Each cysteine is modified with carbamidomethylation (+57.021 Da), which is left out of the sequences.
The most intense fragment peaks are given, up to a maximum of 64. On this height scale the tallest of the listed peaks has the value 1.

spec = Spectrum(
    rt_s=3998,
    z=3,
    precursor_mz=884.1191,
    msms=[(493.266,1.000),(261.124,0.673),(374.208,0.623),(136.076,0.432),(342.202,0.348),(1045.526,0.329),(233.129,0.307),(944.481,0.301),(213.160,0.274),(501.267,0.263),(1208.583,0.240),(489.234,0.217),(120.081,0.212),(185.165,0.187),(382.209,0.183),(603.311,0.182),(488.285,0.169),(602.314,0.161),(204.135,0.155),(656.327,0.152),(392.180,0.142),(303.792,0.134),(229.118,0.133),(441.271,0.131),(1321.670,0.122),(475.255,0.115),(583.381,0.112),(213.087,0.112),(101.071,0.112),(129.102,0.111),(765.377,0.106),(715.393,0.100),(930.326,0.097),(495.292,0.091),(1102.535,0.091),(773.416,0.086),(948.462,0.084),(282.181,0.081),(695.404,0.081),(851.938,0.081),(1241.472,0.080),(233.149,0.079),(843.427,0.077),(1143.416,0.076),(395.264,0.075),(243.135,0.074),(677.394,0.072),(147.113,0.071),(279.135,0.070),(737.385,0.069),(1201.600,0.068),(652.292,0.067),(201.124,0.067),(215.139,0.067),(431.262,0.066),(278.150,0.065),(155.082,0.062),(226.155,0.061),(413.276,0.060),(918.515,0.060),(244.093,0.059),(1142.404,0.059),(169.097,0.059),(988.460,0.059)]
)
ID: VLEVYTDQPGVQLYTGNGLDGNIGK
Match probability: 0.99
Alternatives: nothing close
Modified residues: none; Chemical formula: C117H184N30O40; Cleavages seen: 16 of 24; Source protein: Aldose 1-epimerase (LOC116296960, A0A6P8I8F7); Precursor neutral mass: 2649.335 Da; Stretches of unproven order: V1-L2, Y5-Q8, Y14-T15, G16-N17, G18-L19, N22-I23
Identified fragments: 101.071 Q immonium; 129.102 y_1-H2O; 136.076 Y immonium; 147.113 y_1; 185.165 a_2; 204.135 y_2; 213.160 b_2; 342.202 b_3; 382.209 int(QPGV); 392.180 int(EVY); 413.276 a_4; 431.262 y_4; 441.271 b_4; 488.285 y_5; 495.292 int(PGVQL); 603.311 y_6; 773.416 y_8; 843.427 y_17-NH3++; 851.938 y_17++; 944.481 y_10; 948.462 b_8; 1045.526 b_9; 1102.535 b_10; 1201.600 b_11; 1208.583 y_12; 1321.670 y_13

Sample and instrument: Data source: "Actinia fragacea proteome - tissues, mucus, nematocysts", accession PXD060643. The biological source of the sample is Actinia fragacea. Recorded for this sample: extract: SDT buffer protein extract, trypsin digest. The digest was prepared with trypsin. Recorded with HCD fragmentation (instrument: Q Exactive HF).